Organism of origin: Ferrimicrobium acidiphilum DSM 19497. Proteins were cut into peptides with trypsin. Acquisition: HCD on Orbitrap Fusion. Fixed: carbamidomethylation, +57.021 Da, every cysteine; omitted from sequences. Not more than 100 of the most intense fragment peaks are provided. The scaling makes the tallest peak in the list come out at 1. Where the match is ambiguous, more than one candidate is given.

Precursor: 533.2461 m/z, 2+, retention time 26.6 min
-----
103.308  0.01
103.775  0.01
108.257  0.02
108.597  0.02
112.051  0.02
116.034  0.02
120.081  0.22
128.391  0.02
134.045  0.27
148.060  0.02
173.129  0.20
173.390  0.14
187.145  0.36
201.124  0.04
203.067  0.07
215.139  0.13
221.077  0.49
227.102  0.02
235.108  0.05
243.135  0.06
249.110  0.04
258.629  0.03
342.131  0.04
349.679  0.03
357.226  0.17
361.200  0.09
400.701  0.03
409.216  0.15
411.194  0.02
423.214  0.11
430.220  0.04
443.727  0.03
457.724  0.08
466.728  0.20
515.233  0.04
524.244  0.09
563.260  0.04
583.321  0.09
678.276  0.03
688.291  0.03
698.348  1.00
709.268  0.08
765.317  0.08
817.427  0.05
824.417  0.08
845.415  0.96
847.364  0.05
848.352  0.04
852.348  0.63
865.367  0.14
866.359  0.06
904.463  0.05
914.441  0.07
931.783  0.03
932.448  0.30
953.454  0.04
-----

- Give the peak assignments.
  134.045  y1 +D
221.077  y2 +S
709.268  y6
865.367  y7 +R
201.124  b2 +SI
357.226  b3 +R
583.321  b5 +PE
698.348  b6 +D
349.679  b6 2+
845.415  b7 +F
423.214  b7 2+
932.448  b8 +S
466.728  b8 2+
116.034  y1-H2O
203.067  y2-H2O
847.364  y7-H2O
848.352  y7-NH3
914.441  b8-H2O
457.724  b8-H2O 2+
173.129  a2
817.427  a7
524.244  precursor-H2O 2+
227.102  int PE
235.108  int FS
342.131  int PED
120.081  F immonium

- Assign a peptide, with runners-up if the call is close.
  SIRPEDFSD, probability 99%

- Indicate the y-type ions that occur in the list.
  y1, y2, y6 and y7.